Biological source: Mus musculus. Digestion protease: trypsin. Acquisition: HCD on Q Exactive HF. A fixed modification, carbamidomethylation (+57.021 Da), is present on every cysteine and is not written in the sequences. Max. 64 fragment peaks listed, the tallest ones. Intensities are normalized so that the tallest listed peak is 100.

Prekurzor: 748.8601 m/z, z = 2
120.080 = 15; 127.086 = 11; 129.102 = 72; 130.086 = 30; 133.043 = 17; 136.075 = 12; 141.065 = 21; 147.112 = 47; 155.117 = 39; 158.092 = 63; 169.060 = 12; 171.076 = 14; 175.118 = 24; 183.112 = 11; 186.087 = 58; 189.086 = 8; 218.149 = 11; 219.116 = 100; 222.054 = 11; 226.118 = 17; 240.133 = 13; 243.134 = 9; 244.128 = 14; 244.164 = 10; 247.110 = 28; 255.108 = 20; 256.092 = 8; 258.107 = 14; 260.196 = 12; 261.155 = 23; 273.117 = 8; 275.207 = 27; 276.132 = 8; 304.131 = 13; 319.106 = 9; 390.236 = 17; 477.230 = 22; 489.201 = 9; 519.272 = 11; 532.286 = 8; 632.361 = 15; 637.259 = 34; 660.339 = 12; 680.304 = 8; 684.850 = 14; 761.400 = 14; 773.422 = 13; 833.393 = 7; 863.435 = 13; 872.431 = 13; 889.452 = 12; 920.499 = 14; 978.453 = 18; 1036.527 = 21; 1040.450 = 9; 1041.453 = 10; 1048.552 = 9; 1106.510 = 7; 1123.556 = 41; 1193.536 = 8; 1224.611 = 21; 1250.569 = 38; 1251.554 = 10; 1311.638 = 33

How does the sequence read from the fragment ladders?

The neutral mass of the precursor (m/z 748.8601, 2+) is 1495.706 Da.

y ions: C-terminus first, starting mass water plus a proton (19.018):
y1 147.112: +128.094 = K
y2 275.207: +128.095 = K
y3 390.236: +115.029 = D
y4 519.272: +129.036 = E
y5 632.361: +113.089 = L/I
y6 761.400: +129.039 = E
y7 889.452: +128.052 = Q
y8 1036.527: +147.075 = F
y9 1123.556: +87.029 = S
y10 1224.611: +101.055 = T
y11 1311.638: +87.027 = S
Whole peptide (MH+) minus the last y ion: 185.07 = possibly A + N, or G + Q

b ions in order from the N-terminus, measured from a proton (1.007):
b2 186.087: +185.080 = possibly A + N, or G + Q
b3 273.117: +87.030 = S
b? 978.453: +705.336 = an unresolved gap

Putting the steps together: {185.080}STSFQELEDKK. This is not a full sequence. L is written for L/I.

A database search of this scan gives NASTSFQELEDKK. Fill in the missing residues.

The gap of 185.080 is NA, calculated 185.080.
Total: 1495.715 Da calculated, 1495.706 Da from the precursor.

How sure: almost certain
Peak labels:
ion	m/z
imm F	120.080
y1-H2O	129.102
y1-NH3	130.086
y1	147.112
a2	158.092
b2-NH3	169.060
b2	186.087
b3-H2O	255.108
b3-NH3	256.092
b3	273.117
y2	275.207
y3	390.236
y4	519.272
y5	632.361
y6	761.400
y7-NH3	872.431
y7	889.452
b9	978.453
y8	1036.527
y9	1123.556
y10	1224.611
y11	1311.638